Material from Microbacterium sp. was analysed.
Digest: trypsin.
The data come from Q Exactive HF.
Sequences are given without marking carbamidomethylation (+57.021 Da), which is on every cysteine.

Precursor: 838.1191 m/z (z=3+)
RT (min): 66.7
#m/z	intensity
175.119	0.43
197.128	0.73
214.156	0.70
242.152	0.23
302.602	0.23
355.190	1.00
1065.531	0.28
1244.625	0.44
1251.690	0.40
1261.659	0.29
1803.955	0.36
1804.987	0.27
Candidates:
- QLGNLNREQVVPVIQDTYNRR	90%
Modified residues: none
Mass error: +1.9 ppm
Precursor neutral mass: 2511.335 Da
Fragment annotation:
ion	m/z
y1	175.119
y5++	355.190
y8	1065.531
y10	1261.659
b2	242.152
b11	1251.690
b16	1803.955
y10-NH3	1244.625
a2	214.156
int VP	197.128